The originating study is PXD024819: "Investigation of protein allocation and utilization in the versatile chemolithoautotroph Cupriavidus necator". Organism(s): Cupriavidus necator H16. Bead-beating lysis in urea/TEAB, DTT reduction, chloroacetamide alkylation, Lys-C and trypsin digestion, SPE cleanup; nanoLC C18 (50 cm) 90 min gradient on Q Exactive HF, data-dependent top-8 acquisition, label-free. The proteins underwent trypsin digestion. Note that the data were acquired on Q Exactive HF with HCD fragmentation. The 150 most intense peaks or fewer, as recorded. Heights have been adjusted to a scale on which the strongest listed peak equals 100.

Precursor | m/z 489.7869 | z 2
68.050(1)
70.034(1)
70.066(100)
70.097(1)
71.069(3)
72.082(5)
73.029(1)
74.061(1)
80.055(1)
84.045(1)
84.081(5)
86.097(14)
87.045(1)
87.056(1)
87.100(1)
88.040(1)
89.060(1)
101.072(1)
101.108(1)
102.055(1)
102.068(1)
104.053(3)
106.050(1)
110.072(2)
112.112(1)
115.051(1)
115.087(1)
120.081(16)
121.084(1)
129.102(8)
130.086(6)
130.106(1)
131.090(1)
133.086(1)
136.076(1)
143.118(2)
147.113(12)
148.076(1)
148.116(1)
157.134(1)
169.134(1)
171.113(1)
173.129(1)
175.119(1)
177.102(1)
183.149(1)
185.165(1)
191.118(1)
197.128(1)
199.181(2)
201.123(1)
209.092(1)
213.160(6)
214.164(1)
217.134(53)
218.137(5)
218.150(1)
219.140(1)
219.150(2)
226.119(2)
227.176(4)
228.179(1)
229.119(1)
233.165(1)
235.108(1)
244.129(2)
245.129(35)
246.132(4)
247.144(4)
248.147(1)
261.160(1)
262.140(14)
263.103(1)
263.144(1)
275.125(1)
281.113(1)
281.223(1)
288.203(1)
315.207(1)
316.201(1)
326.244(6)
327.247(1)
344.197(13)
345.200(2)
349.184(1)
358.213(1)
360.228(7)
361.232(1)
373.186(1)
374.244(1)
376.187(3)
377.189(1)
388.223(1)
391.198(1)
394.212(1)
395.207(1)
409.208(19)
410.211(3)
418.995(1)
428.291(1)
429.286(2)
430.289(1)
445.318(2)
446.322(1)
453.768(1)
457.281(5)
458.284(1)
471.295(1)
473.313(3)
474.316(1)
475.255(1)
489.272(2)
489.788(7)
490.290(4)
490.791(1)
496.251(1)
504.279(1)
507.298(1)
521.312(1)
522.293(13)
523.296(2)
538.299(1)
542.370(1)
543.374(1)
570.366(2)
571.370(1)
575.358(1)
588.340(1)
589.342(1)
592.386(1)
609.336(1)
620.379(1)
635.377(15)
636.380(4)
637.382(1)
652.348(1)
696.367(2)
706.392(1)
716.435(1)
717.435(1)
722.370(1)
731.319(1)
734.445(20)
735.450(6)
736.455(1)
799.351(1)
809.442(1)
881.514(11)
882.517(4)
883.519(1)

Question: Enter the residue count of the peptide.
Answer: 8 residues in total.

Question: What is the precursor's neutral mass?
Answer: Subtract 1.00728 from the m/z and multiply the result by 2: 977.559 Da.

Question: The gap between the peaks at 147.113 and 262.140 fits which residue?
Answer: For a gap of 115.027, the match is aspartate (D), with residue mass 115.027.

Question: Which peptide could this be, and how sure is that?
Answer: LVPFFLDK - 0.85; or LVPFLFDK - 0.05
Two adjacent residues could be the other way round.

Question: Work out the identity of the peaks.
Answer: Imm-P 70.066, Imm-P isotope 71.069, Imm-V 72.082, Imm-K-NH3 84.081, Imm-L/I 86.097, Imm-L/I isotope 87.100, Imm-D 88.040, Imm-K 101.108, Imm-F 120.081, Imm-F isotope 121.084, y(1)-H2O 129.102, y(1)-NH3 130.086, y(1)-H2O isotope 130.106, y(1)-NH3 isotope 131.090, y(1) 147.113, y(1) isotope 148.116, internal-VP-CO 169.134, a(2) 185.165, internal-VP 197.128, internal-LD-CO 201.123, b(2) 213.160, b(2) isotope 214.164, internal-PF-CO 217.134, internal-PF-CO isotope 218.137, internal-PF-CO 2nd isotope 219.140, internal-LD 229.119, internal-FL-CO 233.165, y(2)-H2O 244.129, internal-PF 245.129, internal-PF isotope 246.132, internal-FL 261.160, y(2) 262.140, y(2) isotope 263.144, internal-VPF 344.197, internal-VPF isotope 345.200, internal-FLD 376.187, internal-FLD isotope 377.189, a(4) 429.286, a(4) isotope 430.289, b(4) 457.281, b(4) isotope 458.284, prec++ 489.788, prec++ isotope 490.290, prec++ 2nd isotope 490.791, y(4)-H2O 504.279, y(4) 522.293, y(4) isotope 523.296

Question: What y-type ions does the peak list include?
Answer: y1, y2 and y4.

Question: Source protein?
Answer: Arylesterase (DDK22_27690, A0A367PCG2), residues 170 to 177.

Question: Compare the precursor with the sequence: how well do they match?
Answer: Referenced to the computed m/z of 489.7866, the error is +0.7 ppm.